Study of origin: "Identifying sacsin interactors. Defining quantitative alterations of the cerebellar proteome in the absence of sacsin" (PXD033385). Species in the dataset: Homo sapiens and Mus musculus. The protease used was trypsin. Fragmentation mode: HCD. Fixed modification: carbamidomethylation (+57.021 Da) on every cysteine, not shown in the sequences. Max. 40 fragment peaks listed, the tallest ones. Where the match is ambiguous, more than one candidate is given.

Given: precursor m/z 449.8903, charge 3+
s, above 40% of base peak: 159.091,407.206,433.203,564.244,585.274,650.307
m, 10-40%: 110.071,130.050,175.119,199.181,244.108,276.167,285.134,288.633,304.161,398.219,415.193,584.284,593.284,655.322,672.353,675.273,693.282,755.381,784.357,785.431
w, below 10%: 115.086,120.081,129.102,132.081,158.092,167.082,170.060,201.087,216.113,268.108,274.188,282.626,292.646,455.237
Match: ARQGGDLGWMTR, probability 0.99
PTMs: none
Error: -1.7 ppm
Bonds covered: 6 of 11
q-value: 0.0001
Precursor neutral mass: 1346.649 Da
Peaks accounted for: y1-17 (158.09), imm. W (159.09), y1 (175.12), internal GW-28 (216.11), internal GW (244.11), y2 (276.17), y4-17^2+ (288.63), y3 (407.21), b6 (585.27), y4 (593.28), y5 (650.31), b8 (755.38)
Probable co-eluting peptide: FHLGEAEMEER (3+, m/z 449.87): b2 (285.13), y2 (304.16), b3 (398.22), y3 (433.20), b4 (455.24), y4 (564.24), b5 (584.28), b6 (655.32), y5 (693.28), b7 (784.36)